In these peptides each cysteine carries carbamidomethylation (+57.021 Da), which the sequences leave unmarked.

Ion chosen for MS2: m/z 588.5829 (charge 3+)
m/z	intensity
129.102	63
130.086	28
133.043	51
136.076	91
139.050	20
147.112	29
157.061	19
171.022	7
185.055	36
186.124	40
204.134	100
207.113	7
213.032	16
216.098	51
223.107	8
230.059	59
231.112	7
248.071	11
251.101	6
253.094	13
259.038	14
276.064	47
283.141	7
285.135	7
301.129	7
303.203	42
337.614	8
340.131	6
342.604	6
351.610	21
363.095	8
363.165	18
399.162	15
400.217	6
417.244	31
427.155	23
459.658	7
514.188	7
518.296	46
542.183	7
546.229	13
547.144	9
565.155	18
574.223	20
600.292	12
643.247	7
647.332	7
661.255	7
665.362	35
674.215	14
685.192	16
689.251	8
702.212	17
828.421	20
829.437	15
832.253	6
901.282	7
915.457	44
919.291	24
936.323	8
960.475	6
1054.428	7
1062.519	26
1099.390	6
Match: CDSPNNYTM[+15.9949]FTNVGK (confidence 98%)
Modified residues: oxidation on M9; Molecular formula: C73H110N20O27S2; Calculated monoisotopic mass: 1762.7291 Da; Error: -1.2 ppm; Intensity explained: 48%; Cleavages seen: 8 of 14; Taxon: Dreissena polymorpha; Neutral mass: 1762.727 Da; Specificity: one end was not made by the enzyme; Order not shown by the fragments: C1-D2, P4-M9
What each peak is:
129.102	63	y1-H2O+
130.086	28	y1-NH3+
133.043	51	a1+
136.076	91	imm. Y
139.050	20	?
147.112	29	y1+
157.061	19	?
171.022	7	?
185.055	36	?
186.124	40	y2-H2O+
204.134	100	y2+
207.113	7	?
213.032	16	?
216.098	51	?
223.107	8	?
230.059	59	?
231.112	7	?
248.071	11	a2+
251.101	6	?
253.094	13	?
259.038	14	?
276.064	47	b2+
283.141	7	?
285.135	7	?
301.129	7	?
303.203	42	y3+
337.614	8	?
340.131	6	?
342.604	6	?
351.610	21	?
363.095	8	b3+
363.165	18	int FTN
399.162	15	?
400.217	6	y4-NH3+
417.244	31	y4+
427.155	23	?
459.658	7	?
514.188	7	?
518.296	46	y5+
542.183	7	?
546.229	13	?
547.144	9	?
565.155	18	?
574.223	20	?
600.292	12	?
643.247	7	?
647.332	7	?
661.255	7	?
665.362	35	y6+
674.215	14	?
685.192	16	?
689.251	8	?
702.212	17	?
828.421	20	?
829.437	15	?
832.253	6	?
901.282	7	?
915.457	44	?
919.291	24	?
936.323	8	?
960.475	6	?
1054.428	7	?
1062.519	26	?
1099.390	6	b9+

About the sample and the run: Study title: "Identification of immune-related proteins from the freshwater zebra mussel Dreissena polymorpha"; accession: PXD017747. Derived from Dreissena polymorpha. Digestion: trypsin. Acquisition was done on Q Exactive HF.